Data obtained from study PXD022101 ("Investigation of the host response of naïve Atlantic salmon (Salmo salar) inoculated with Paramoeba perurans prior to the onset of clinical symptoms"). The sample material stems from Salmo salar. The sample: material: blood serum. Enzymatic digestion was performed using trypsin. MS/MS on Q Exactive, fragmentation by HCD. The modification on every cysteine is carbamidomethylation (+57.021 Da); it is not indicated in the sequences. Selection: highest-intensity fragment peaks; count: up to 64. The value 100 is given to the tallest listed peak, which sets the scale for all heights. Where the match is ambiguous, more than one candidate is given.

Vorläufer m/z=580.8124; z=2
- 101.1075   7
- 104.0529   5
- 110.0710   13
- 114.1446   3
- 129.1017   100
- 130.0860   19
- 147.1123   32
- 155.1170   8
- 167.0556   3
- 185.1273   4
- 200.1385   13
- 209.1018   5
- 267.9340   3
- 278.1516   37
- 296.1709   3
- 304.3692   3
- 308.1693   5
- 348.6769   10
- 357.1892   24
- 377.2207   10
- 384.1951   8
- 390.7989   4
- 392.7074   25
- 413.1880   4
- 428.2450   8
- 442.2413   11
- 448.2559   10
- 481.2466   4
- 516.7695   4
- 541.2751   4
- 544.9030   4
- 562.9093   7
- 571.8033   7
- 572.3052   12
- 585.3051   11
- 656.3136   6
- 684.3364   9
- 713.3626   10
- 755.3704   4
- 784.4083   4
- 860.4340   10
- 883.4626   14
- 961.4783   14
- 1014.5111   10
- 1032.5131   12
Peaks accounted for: 129.1017 y1-H2O; 278.1516 y2; 147.1123 y1; 392.7074 b7(2+); 357.1892 b6(2+); 130.0860 y1-NH3; 883.4626 b8; 961.4783 y8; 200.1385 b2; 110.0710 H immonium; 572.3052 prec-NH3(2+); 1032.5131 y9; 442.2413 b8(2+); 377.2207 y3; 1014.5111 b9; 860.4340 y7; 448.2559 b4; 713.3626 b6; 348.6769 b6-NH3(2+); 384.1951 b7-NH3(2+); 571.8033 prec-H2O(2+); 101.1075 a1; 209.1018 internal-HA; 308.1693 internal-HAV; 104.0529 M immonium; 516.7695 y9(2+); 481.2466 y8(2+); 784.4083 b7; 413.1880 internal-FQH
Sequences that fit:
#1 KATFQHAVMK (90%)
Modifications: none; Precursor error: -6.0 ppm; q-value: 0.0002